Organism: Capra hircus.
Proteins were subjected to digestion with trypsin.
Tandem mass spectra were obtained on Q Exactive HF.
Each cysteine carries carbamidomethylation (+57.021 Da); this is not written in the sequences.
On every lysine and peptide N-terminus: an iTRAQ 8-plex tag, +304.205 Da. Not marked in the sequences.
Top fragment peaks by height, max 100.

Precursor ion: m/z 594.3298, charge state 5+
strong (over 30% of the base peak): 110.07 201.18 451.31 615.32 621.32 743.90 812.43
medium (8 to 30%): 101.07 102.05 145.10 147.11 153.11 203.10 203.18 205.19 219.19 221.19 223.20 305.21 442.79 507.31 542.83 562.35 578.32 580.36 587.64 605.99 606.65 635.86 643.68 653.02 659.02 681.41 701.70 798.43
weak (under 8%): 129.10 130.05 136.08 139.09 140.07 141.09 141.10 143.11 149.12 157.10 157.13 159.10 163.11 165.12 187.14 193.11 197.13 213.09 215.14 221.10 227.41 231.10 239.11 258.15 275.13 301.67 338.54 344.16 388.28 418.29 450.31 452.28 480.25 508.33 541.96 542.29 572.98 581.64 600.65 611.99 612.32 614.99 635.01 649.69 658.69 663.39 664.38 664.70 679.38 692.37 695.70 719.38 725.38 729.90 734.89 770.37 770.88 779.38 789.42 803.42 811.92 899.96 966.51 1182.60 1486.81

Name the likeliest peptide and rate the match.
FKEAADSEHHTLQALTEK
Assignment confidence: 99%

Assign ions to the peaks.
immonium Q (101.07), immonium E (102.05), immonium H (110.07), internal TE-CO (203.10), internal TE-H2O (213.09), internal HT-H2O (221.10), internal TE (231.10), internal HT (239.11), internal HH (275.13), b(2)++ (442.79), y(1) (451.31), b(1) (452.28), internal HTLQ (480.25), b(3)++ (507.31), b(9)+++ (541.96), b(4)++ (542.83), y(2)-H2O (562.35), y(2) (580.36), b(10)+++ (587.64), b(11)+++ (621.32), b(6)++ (635.86), b(12)+++ (659.02), y(3)-H2O (663.39), y(3)-NH3 (664.38), b(7)++ (679.38), y(3) (681.41), b(13)+++ (701.70), b(14)+++ (725.38), b(8)-H2O++ (734.89), b(8)++ (743.90), b(9)-H2O++ (803.42), b(9)++ (812.43)

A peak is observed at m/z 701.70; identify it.
Assignment for m/z 701.70: b(13)+++, i.e. the first 13 residues (FKEAADSEHHTLQ), charge 3+.

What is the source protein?
Cytoskeleton associated protein 4 (CKAP4, A0A452FAH1), residues 328 to 345 (other genes whose proteins hold it: 1).

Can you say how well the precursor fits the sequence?
A theoretical m/z of 594.3319 puts the error at -3.5 ppm.

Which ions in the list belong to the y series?
y1, y2 and y3.